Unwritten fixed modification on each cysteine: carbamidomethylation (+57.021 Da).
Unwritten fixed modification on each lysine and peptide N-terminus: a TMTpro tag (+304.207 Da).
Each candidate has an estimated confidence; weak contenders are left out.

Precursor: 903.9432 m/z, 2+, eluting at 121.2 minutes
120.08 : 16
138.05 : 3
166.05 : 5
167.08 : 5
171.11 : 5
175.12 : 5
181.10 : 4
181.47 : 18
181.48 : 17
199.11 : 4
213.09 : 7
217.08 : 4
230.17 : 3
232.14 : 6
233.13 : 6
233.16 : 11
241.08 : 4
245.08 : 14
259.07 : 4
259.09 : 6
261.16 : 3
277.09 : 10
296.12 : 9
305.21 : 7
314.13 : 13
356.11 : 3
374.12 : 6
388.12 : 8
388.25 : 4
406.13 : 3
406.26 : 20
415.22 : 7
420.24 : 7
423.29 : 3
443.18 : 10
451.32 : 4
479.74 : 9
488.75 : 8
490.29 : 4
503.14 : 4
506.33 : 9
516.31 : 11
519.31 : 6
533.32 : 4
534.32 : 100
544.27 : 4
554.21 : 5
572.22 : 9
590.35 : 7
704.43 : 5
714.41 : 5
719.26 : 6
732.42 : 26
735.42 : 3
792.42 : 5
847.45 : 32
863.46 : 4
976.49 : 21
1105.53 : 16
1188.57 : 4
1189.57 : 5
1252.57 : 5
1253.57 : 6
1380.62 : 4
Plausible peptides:
1) TQPTDEEM(ox)LFIY (confidence 99%)
Mass error: +0.0 ppm; Intensity explained: 72%; Protein match: Acyl-CoA-binding protein (Dbi, P31786); Protein positions: 18-29; Observed mass: 1805.872 Da; Residues whose order the peaks leave open: P3-T4, L9-Y12
Peak assignments:
* 120.08 = imm F
* 171.11 = internal PT-28
* 181.10 = internal PT-18
* 199.11 = internal PT
* 217.08 = internal TD
* 233.16 = internal LF-28
* 241.08 = internal EE-18
* 245.08 = internal DE
* 259.07 = internal EM(ox)-18
* 259.09 = internal EE
* 261.16 = internal LF
* 277.09 = internal EM(ox)
* 296.12 = internal PTD-18
* 305.21 = intact tag
* 314.13 = internal PTD
* 356.11 = internal DEE-18
* 374.12 = internal DEE
* 388.12 = internal EEM(ox)-18
* 406.13 = internal EEM(ox)
* 406.26 = b1
* 443.18 = internal PTDE
* 506.33 = a2
* 516.31 = b2-18
* 534.32 = b2
* 572.22 = internal PTDEE
* 704.43 = a4
* 714.41 = b4-18
* 719.26 = internal PTDEEM(ox)
* 732.42 = b4
* 847.45 = b5
* 976.49 = b6
* 1105.53 = b7
* 1188.57 = b8-64
* 1189.57 = b8-64 isotope
* 1252.57 = b8
* 1253.57 = b8 isotope

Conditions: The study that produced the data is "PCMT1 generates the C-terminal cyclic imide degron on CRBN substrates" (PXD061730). The study's record names Homo sapiens and Mus musculus. Recorded for this sample: run type: fraction series; material: hippocampus; tmt channels: wild type and Crbn knockout mice (4 each); fraction: 14. Proteolysis: trypsin. These are HCD spectra acquired on Orbitrap Eclipse.